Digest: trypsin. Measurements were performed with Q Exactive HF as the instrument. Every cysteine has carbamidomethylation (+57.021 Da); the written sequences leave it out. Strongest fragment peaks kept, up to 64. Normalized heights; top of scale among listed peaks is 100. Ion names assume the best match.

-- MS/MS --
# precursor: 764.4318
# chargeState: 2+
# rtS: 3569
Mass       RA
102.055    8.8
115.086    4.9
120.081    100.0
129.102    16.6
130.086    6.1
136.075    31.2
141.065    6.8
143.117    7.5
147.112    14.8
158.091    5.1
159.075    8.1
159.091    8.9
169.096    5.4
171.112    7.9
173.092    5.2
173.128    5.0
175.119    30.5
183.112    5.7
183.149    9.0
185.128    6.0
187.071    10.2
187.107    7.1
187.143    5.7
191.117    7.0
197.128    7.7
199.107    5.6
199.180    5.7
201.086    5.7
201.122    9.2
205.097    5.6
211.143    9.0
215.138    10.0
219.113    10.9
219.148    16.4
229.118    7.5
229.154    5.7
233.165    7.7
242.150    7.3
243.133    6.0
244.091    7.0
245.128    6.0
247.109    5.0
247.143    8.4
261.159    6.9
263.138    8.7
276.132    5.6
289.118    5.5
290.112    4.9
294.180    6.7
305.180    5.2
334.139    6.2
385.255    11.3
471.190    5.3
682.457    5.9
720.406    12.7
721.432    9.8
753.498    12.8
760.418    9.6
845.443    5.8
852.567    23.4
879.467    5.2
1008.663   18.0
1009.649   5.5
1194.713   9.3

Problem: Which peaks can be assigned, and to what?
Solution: y1 (175.119); y3 (385.255); y6 (682.457); y7 (753.498); y8 (852.567); y10 (1008.663); y12 (1194.713); b2 (187.071); b3 (334.139); y1-NH3 (158.091); a2 (159.075); int VAA (242.150); int GEG (244.091); int AFG (276.132); imm E (102.055); imm F (120.081)

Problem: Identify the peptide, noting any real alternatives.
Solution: DAFGEGVVAALLPIR
Probability: 99%

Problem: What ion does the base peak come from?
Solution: The peak at m/z 120.081 comes from imm F, that is, the immonium ion of phenylalanine.

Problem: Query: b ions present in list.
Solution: b2 and b3.

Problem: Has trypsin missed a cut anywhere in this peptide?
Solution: No missed cleavages.

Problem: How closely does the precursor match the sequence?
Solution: theoretical_mz=764.4301; error=+2.2 ppm.